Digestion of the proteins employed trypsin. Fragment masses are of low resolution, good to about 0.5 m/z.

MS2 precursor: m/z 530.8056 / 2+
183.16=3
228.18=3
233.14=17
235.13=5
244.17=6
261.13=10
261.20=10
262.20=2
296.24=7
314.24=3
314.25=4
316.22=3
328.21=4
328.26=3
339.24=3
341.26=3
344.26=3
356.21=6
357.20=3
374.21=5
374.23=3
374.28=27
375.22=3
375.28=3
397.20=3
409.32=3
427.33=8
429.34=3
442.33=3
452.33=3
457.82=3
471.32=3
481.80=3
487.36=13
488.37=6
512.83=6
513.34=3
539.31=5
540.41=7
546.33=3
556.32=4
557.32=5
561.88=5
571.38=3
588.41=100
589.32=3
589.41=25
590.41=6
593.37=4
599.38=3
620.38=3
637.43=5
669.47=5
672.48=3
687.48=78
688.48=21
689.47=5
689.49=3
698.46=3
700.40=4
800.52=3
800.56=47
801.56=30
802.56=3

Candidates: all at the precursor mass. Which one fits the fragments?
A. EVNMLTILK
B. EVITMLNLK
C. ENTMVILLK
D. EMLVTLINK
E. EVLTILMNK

Selected: D, EMLVTLINK. b and y ions matched in the spectrum: 2 for A, 5 for B, 4 for C, 9 for D and 4 for E.

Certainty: 0.99
Explained peaks: 233.14 a2 | 261.13 b2 or y2 | 374.28 y3 or b3 | 487.36 y4 | 556.32 b5-H2O | 571.38 y5-NH3 | 588.41 y5 | 589.32 y5 13C | 687.48 y6 | 688.48 y6 13C | 800.56 y7 | 801.56 y7 13C